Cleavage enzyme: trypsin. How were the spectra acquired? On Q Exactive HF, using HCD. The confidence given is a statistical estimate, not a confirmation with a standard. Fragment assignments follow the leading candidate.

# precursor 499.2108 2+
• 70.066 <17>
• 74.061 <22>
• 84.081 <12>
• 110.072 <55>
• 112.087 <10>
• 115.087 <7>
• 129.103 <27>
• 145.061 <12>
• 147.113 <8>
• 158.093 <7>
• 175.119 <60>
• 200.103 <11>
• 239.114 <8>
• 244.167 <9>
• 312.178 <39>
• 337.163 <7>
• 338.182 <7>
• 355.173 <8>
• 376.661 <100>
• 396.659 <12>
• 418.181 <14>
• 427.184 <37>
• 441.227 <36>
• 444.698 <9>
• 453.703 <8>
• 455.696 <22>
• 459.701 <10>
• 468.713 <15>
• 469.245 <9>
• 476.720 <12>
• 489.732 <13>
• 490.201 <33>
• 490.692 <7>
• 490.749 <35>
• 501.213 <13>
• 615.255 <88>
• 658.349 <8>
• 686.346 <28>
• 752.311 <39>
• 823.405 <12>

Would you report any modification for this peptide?
Yes, specifically dioxidation on M6.

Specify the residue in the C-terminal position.
R = arginine.

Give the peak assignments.
imm(T) at 74.061; imm(H) at 110.072; imm(R-NH3) at 112.087; b2 at 145.061; y1-NH3 at 158.093; y1 at 175.119; int. TH at 239.114; y2 at 338.182; y5++ at 376.661; y6-H2O++ at 418.181; y6++ at 427.184; y7++ at 455.696; precursor-H2O++ at 490.201; y3 at 501.213; y4 at 615.255; y5 at 752.311

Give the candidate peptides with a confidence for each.
SGTHNM(diox)YR [90%]

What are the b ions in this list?
b2.

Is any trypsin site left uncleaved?
There are none.